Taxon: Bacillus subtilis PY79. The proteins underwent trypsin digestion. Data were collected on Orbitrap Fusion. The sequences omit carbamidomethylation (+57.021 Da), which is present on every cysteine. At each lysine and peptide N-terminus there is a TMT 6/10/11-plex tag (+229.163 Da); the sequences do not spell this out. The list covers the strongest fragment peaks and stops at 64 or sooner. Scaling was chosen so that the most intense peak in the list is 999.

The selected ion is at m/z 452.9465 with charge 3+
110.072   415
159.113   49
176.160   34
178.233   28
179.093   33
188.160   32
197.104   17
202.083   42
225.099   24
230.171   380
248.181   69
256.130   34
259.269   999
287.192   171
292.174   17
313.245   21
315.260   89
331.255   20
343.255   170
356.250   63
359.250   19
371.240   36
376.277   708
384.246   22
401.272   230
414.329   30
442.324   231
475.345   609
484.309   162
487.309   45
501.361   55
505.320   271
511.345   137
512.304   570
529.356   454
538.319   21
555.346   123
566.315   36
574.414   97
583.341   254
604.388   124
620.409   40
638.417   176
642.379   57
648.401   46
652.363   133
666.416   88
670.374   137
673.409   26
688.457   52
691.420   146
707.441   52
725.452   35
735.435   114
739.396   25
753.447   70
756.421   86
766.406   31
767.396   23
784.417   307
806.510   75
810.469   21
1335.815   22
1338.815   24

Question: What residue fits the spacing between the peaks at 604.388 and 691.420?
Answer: Delta = 87.032; match: serine (S) (residue mass 87.032).

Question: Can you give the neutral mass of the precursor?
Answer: That works out to 1355.818 Da: (m/z − 1.00728) × 3.

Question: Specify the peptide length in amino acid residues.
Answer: It contains 8 residues.

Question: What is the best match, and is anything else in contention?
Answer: IVSHSVEK (confident, 99%)

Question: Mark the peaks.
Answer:
376.277 y1
529.356 b3
110.072 immonium H
230.171 whole tag
505.320 y2
442.324 b2
638.417 a4
343.255 b1
691.420 y4
511.345 b3-H2O
604.388 y3
735.435 b5-H2O
315.260 a1
666.416 b4
753.447 b5
501.361 a3
648.401 b4-H2O
487.309 y2-H2O
725.452 a5
414.329 a2
673.409 y4-H2O
810.469 y5-H2O
359.250 y1-NH3

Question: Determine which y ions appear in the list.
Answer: y1, y2, y3 and y4.